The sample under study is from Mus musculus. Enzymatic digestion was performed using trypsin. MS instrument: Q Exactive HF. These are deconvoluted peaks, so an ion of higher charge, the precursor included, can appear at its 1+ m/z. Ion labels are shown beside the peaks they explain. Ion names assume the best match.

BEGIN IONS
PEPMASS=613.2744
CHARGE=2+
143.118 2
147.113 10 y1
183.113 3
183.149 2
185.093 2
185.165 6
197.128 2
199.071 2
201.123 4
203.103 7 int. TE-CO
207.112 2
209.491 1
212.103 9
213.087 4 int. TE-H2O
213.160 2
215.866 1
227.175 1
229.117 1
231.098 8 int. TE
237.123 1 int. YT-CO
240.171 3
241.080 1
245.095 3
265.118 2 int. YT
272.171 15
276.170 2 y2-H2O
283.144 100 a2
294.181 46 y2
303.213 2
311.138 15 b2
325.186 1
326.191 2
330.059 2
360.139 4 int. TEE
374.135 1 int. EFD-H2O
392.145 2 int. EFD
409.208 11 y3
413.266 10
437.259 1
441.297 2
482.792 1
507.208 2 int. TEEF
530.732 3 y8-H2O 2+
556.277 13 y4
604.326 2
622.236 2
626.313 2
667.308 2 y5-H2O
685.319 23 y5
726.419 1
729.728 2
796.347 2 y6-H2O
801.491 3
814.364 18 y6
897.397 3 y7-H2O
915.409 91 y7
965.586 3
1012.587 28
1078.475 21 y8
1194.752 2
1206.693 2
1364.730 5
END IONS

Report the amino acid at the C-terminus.
Lysine (K)

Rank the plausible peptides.
FYTEEFDFK [99%]

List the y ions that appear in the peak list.
y1, y2, y3, y4, y5, y6, y7 and y8.